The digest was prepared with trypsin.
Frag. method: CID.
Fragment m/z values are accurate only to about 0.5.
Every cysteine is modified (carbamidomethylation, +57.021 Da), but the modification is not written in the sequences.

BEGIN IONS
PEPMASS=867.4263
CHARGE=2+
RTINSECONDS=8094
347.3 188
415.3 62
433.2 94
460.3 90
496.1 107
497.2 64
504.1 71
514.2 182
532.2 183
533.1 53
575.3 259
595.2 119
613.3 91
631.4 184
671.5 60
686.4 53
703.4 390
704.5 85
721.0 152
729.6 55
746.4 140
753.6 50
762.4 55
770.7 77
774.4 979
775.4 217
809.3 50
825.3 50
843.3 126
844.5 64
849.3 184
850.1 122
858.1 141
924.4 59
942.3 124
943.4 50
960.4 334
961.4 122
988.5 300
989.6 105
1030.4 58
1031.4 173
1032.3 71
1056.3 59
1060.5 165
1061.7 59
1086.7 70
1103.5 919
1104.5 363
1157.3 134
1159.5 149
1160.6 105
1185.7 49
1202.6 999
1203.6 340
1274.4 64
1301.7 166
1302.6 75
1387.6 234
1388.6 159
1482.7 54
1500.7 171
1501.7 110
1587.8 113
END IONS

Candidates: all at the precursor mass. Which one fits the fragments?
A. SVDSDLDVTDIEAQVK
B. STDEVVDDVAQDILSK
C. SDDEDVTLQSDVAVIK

B = STDEVVDDVAQDILSK. b and y ions matched: 4 for A, 20 for B and 2 for C.

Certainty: almost certain, 99%
Annotated peaks:
m/z 347.3: y3
m/z 433.2: b4
m/z 460.3: y4
m/z 504.1: a5
m/z 514.2: b5-H2O
m/z 532.2: b5
m/z 533.1: b5 M+1
m/z 575.3: y5
m/z 613.3: b6-H2O
m/z 631.4: b6
m/z 686.4: y6-NH3
m/z 703.4: y6
m/z 704.5: y6 M+1
m/z 746.4: b7
m/z 774.4: y7
m/z 775.4: y7 M+1
m/z 843.3: b8-H2O
m/z 844.5: b8-H2O M+1
m/z 942.3: b9-H2O
m/z 960.4: b9
m/z 961.4: b9 M+1
m/z 988.5: y9
m/z 989.6: y9 M+1
m/z 1031.4: b10
m/z 1032.3: b10 M+1
m/z 1086.7: y10-NH3
m/z 1103.5: y10
m/z 1104.5: y10 M+1
m/z 1159.5: b11
m/z 1160.6: b11 M+1
m/z 1185.7: y11-NH3
m/z 1202.6: y11
m/z 1203.6: y11 M+1
m/z 1274.4: b12
m/z 1301.7: y12
m/z 1302.6: y12 M+1
m/z 1387.6: b13
m/z 1388.6: b13 M+1
m/z 1482.7: b14-H2O
m/z 1500.7: b14
m/z 1501.7: b14 M+1
m/z 1587.8: b15